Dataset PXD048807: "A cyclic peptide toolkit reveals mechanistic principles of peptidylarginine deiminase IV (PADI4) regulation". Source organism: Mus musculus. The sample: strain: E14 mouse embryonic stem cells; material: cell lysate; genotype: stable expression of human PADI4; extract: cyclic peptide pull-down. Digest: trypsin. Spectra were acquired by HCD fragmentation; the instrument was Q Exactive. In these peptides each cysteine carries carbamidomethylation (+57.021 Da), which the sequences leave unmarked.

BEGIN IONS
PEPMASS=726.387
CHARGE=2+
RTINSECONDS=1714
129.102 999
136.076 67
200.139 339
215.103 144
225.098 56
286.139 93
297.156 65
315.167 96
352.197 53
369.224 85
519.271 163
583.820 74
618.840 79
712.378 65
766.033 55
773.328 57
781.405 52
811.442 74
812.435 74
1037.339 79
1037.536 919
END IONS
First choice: VDAKPEVQSQPPR as its M+1 isotope (90%)
Bond coverage: 6 of 12; Order taken from the database: V1-D2, P5-E6, Q8-Q10, P11-R13
Peaks accounted for: 369.224 -> y3+ +PPR | 712.378 -> y6+ +QSQ | 811.442 -> y7+ +V | 1037.536 -> y9+ +PE | 519.271 -> y9++ | 618.840 -> y11++ +AK | 215.103 -> b2+ +VD | 286.139 -> b3+ +A | 352.197 -> y3-NH3+ | 200.139 -> internal AK | 315.167 -> internal DAK